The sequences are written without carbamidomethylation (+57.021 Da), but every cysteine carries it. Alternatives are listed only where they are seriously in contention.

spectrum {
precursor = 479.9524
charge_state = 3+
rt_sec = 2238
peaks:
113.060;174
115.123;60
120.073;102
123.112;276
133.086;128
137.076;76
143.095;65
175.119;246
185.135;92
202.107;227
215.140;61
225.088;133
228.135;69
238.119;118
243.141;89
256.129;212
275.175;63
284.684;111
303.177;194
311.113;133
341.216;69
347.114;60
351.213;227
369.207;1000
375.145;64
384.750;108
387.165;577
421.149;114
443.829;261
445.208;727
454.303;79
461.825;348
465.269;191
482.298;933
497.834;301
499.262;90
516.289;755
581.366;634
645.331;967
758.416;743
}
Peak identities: 175.119 -> y1, 303.177 -> y2, 516.289 -> y4, 645.331 -> y5, 758.416 -> y6, 256.129 -> b2, 482.298 -> b4, 581.366 -> b5, 499.262 -> y4-NH3, 238.119 -> b2-H2O, 465.269 -> b4-NH3, 228.135 -> a2, 341.216 -> a3, 454.303 -> a4, 215.140 -> internal TI
Possible identities:
1) [Delta:H(2)C(2)]-QTIIVVLENVQR | probable
Modifications: an acetaldehyde adduct on the N-terminus | Error: +0.2 ppm | Bonds covered: 8 of 11 | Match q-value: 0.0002 | Source protein: Apolipoprotein B-100 (APOB, P04114) | Taxon: Homo sapiens | Neutral mass: 1436.835 Da

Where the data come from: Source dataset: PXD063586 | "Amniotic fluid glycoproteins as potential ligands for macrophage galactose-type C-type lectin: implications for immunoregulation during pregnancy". Sample: Homo sapiens. Lectin (MGL, WFL, VVL) pull-down from amniotic fluid; TCEP reduction, MMTS alkylation, trypsin digestion; Evosep One with PepSep C18 column (44 or 88 min gradient); Orbitrap Exploris 480, positive mode, DDA top 40, HCD. Recorded for this sample: material: amniotic fluid. The protease used was trypsin. Spectrometer: Orbitrap Exploris 480.